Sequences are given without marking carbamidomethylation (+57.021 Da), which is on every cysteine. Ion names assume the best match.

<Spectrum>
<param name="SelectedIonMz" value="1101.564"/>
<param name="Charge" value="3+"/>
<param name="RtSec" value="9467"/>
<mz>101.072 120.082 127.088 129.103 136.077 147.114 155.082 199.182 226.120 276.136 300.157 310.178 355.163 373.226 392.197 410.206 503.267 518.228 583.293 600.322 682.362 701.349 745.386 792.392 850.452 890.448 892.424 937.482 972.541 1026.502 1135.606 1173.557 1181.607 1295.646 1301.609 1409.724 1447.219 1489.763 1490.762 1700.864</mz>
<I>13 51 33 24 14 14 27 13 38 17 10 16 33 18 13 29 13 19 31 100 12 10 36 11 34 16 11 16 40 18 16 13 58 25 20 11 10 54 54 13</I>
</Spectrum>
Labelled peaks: 147.114 is y1 +K | 503.267 is y4 +PQM | 600.322 is y5 +P | 972.541 is y8 +PFK | 1135.606 is y9 +Y | 1489.763 is y12 +PQE | 745.386 is y12++ | 155.082 is b2 +GP | 410.206 is b5 +PGT | 1026.502 is b11 | 1173.557 is b12 +F | 129.103 is y1-H2O | 583.293 is y5-NH3 | 392.197 is b5-H2O | 127.088 is a2 | 226.120 is int PQ | 276.136 is int FQ | 300.157 is int AID | 355.163 is int PQE | 373.226 is int PFK | 518.228 is int PQEY | 101.072 is Q immonium | 120.082 is F immonium | 136.077 is Y immonium | 1490.762 is y12 13C
Leading candidate: GPPGTPYEGGLFQVAIDIPQEYPFKPPQMK via the M+1 peak [85%]
Modifications: none | Matched intensity: 72% | Taxon: Candida albicans | Precursor neutral mass: 3301.670 Da (M+1 peak)

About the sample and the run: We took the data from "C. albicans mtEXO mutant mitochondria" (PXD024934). The biological material was derived from Candida albicans. The sample: material: isolated mitochondria; extract: FASP trypsin digest. Protease: trypsin. Recorded with HCD fragmentation (instrument: LTQ Orbitrap Elite).